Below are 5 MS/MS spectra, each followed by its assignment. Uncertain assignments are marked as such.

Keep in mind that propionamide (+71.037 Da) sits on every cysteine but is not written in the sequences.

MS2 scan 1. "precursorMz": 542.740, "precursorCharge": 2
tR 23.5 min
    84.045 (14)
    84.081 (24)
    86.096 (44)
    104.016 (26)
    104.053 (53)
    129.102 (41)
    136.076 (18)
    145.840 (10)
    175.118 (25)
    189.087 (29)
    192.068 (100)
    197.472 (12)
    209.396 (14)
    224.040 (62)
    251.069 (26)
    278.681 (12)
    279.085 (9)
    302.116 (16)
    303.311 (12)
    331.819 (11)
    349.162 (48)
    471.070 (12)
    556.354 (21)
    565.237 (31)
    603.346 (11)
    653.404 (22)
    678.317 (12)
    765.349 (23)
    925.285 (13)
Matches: {"STMSITDCR": "99%"}
Ion assignments: 104.053 is imm. M | 349.162 is y2 | 86.096 is imm. L/I | 565.237 is y4 | 189.087 is b2 | 175.118 is y1 | 765.349 is y6 | 302.116 is b3-18 | 678.317 is y5

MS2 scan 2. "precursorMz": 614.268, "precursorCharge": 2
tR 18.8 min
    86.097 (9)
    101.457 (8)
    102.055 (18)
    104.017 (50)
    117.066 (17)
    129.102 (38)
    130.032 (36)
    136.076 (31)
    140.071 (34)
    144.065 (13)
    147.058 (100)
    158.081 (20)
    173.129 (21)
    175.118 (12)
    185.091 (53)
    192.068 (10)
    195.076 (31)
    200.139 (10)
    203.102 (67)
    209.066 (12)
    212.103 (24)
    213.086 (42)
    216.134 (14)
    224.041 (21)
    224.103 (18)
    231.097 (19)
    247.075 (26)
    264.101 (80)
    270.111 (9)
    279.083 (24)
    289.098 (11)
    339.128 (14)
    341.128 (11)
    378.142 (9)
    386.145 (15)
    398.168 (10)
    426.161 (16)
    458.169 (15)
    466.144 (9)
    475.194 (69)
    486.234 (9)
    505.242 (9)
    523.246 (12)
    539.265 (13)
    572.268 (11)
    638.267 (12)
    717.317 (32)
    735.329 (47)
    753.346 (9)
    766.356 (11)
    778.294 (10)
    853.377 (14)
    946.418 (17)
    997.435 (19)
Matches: {"ETGSSKYPNCA": "99%"}
Ion assignments: 264.101 is y2 | 475.194 is y4 | 203.102 is a2 | 735.329 is b7-18 | 213.086 is b2-18 | 136.076 is imm. Y | 997.435 is y9 | 231.097 is b2 | 102.055 is a1 | 946.418 is b9-18 | 458.169 is y4-17 | 853.377 is y7 | 638.267 is y5 | 572.268 is b6-18 | 766.356 is y6 | 270.111 is b3-18 | 753.346 is b7 | 378.142 is y3

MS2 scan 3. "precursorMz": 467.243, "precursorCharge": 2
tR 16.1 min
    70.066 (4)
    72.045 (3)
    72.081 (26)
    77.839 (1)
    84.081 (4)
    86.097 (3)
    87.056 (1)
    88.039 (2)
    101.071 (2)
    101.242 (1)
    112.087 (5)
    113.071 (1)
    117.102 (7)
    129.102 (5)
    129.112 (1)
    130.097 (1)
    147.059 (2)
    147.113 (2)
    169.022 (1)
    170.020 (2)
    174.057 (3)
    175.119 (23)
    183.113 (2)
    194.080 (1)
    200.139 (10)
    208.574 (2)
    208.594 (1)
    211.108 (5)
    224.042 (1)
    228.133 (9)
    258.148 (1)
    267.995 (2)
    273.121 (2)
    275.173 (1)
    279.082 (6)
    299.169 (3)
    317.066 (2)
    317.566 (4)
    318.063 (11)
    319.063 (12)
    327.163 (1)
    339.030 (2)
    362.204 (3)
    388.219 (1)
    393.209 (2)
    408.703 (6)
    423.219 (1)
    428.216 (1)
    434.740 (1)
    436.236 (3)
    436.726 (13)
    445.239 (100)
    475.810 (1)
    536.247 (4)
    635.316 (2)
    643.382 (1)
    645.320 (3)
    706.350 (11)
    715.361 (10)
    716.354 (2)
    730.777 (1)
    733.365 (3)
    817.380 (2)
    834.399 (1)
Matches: {"VQAVCSQK": "99%"}
Ion assignments: 72.081 is imm. V | 706.350 is y6 | 200.139 is a2 | 228.133 is b2 | 408.703 is y7-18(2+) | 211.108 is b2-17 | 129.102 is y1-18 | 536.247 is y4 | 84.081 is imm. K-17 | 362.204 is y3 | 299.169 is b3 | 635.316 is y5 | 817.380 is y7-17 | 147.113 is y1 | 101.071 is imm. Q | 834.399 is y7 | 275.173 is y2 | 258.148 is y2-17

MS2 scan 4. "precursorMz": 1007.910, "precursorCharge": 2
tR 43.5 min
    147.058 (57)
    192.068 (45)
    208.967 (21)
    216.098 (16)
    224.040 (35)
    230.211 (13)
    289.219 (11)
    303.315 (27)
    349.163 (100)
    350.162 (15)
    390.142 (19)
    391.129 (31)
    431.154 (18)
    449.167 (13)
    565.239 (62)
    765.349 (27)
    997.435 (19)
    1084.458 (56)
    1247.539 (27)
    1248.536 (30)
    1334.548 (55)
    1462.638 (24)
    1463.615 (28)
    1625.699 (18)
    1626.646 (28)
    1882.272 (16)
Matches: {"TNCYQSYSTMSITDCR": "90%"}
Ion assignments: 349.163 is y2 | 565.239 is y4 | 1084.458 is y9 | 1334.548 is y11 | 391.129 is internal TDC | 1248.536 is y10 isotope | 765.349 is y6 | 1247.539 is y10 | 1462.638 is y12 | 997.435 is y8 | 390.142 is b3 | 1625.699 is y13 | 216.098 is b2

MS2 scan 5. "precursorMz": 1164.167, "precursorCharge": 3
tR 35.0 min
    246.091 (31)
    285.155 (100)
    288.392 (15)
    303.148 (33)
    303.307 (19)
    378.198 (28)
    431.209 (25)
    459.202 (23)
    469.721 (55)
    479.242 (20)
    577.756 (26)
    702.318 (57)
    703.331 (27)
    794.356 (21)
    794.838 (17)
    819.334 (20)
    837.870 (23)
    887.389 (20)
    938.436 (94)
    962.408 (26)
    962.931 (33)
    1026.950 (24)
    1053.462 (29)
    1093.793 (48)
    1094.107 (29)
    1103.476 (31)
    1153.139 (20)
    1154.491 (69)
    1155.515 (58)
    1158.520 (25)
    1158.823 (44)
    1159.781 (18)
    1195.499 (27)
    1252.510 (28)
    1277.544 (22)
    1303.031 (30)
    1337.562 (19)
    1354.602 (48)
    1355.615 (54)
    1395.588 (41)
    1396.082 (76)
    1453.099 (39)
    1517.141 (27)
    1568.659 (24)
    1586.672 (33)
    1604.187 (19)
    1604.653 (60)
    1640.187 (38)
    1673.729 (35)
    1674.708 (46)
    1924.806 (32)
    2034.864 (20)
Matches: unknown

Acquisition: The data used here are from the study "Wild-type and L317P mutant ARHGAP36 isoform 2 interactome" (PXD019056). This one is from Mus musculus. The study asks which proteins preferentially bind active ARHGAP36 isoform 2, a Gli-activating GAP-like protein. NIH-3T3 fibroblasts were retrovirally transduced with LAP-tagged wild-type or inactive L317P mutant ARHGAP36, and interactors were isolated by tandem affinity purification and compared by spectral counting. Recorded for this sample: strain: NIH-3T3; material: fibroblast cells; treatment: retroviral transduction of ARHGAP36-LAP; time: 24 hours after transduction; medium: DMEM with 10% calf serum; extract: LAP tandem affinity purification (anti-GFP and S-protein beads), on-bead digest. Enzymatic digestion was performed using trypsin.